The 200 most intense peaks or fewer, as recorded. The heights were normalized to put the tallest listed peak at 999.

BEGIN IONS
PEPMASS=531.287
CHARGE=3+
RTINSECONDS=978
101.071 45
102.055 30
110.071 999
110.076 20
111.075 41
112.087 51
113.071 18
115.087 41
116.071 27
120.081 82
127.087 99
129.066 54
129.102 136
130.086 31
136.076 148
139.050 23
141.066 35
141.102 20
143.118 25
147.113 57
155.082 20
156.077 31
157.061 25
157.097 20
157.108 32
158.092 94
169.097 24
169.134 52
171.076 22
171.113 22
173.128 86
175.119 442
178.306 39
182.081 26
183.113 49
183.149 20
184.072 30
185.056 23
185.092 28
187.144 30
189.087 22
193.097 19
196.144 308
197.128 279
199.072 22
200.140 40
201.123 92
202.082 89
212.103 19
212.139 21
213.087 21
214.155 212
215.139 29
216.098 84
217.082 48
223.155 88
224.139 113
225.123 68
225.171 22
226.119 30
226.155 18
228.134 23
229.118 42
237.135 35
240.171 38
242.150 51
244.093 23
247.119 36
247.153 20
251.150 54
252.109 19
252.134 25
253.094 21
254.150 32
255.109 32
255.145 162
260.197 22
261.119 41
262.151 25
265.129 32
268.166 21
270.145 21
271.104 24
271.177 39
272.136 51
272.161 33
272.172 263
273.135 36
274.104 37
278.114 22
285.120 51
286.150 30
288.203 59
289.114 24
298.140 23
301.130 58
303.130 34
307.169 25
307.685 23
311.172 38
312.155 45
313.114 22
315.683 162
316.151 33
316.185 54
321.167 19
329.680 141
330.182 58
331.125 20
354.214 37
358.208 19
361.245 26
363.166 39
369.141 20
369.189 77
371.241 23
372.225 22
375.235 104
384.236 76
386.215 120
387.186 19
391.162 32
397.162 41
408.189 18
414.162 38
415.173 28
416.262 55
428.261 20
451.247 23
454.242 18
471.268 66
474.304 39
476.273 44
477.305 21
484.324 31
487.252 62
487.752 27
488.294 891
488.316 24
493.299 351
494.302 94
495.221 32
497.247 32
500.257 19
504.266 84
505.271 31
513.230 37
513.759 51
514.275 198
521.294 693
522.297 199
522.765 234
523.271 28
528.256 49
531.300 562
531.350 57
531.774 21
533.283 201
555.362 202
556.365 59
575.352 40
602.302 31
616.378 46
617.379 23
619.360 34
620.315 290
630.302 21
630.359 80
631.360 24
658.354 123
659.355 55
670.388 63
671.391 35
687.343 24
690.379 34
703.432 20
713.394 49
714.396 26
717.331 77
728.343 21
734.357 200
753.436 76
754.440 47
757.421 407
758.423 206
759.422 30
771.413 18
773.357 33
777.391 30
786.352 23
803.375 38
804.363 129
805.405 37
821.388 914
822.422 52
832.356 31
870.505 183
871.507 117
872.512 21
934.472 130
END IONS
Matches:
1. RLNHHISDALM(+15.99)LR	0.99
Matched intensity: 36% | Bonds covered: 7 of 12 | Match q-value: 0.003 | Measured neutral mass: 1590.839 Da | Cleavage: one end was not made by the enzyme | Residues the ladder does not order: R1-N3, I6-D8, L10-M11
Peak identities: Imm-H 110.071; Imm-H iso1 111.075; Imm-R-NH3 112.087; b2-NH3^2 127.087; y1-H2O 157.108; y1-NH3 158.092; y1 175.119; y2-NH3 271.177; int SDA 274.104; y2 288.203; int ISD-H2O 298.140; int ISD 316.151; b5-NH3^2 321.167; b5^2 329.680; b5^2 iso1 330.182; y3-CH4SO 371.241; b3 384.236; int ISDA 387.186; y4-CH4SO 484.324; b8^2 487.252; b8^2 iso1 487.752; a4 493.299; a4 iso1 494.302; b4-NH3 504.266; b4-NH3 iso1 505.271; b4 521.294; b4 iso1 522.297; b9^2 522.765; b9^2 iso1 523.271; y5-CH4SO 555.362; y5-CH4SO iso1 556.365; y5 619.360; a5 630.359; a5 iso1 631.360; b5 658.354; b5 iso1 659.355; y6-CH4SO 670.388; y6-CH4SO iso1 671.391; y7-CH4SO 757.421; y7-CH4SO iso1 758.423; y7-CH4SO iso2 759.422; y8-CH4SO 870.505; y8-CH4SO iso1 871.507; y8-CH4SO iso2 872.512

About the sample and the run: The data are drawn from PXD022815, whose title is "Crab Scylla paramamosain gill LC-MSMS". Derived from Scylla paramamosain. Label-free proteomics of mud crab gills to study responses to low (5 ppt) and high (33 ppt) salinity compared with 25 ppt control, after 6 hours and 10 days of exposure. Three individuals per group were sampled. enzyme=trypsin. Mass spectrometer: Orbitrap Fusion Lumos. Fragmentation method: HCD.